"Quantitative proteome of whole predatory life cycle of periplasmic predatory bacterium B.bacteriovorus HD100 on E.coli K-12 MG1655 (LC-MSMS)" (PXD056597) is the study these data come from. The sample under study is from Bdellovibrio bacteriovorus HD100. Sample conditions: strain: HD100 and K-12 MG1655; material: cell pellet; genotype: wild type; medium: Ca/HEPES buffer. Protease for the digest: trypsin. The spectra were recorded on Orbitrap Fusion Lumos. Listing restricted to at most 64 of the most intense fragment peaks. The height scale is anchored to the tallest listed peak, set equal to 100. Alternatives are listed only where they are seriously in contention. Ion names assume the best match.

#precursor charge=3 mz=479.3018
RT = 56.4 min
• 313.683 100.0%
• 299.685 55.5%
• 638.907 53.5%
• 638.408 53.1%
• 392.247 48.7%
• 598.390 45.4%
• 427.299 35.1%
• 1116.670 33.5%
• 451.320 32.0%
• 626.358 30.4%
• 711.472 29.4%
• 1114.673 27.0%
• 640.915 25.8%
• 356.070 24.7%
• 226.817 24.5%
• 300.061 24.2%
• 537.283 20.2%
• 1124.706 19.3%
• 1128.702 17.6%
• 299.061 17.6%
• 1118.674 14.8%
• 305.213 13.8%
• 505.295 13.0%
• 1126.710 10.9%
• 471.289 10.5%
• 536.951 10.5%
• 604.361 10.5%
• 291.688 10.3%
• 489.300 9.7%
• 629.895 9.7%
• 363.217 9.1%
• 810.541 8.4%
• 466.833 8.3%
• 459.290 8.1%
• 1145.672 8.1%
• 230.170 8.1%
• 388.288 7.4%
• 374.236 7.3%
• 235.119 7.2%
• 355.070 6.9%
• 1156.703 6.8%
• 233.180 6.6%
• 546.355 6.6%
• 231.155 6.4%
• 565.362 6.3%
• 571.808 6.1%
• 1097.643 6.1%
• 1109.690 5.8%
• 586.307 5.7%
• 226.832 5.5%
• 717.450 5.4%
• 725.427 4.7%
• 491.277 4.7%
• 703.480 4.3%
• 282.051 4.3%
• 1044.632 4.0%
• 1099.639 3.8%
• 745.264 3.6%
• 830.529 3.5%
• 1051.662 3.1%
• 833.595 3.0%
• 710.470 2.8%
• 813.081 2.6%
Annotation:
* 451.32 = y1
* 598.39 = y2
* 711.47 = y3
* 810.54 = y4
* 392.25 = b1
* 489.30 = b2
* 626.36 = b3
* 313.68 = b3++
* 725.43 = b4
* 363.22 = b4++
* 471.29 = b2-H2O
* 305.21 = whole tag
Suggested sequence: [+304.2071]-SPHVIFK[+304.2071]
Est. probability: 0.99
Other candidates: nothing close
Modifications: a TMTpro tag on the N-terminus and a TMTpro tag on K7; Formula: C56[13C]14H112N12[15N]4O15; Monoisotopic mass: 1434.8844 Da; Bonds covered: 6 of 6; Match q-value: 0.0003; Organism: Bdellovibrio bacteriovorus; Observed mass: 1434.884 Da; Order taken from the database: none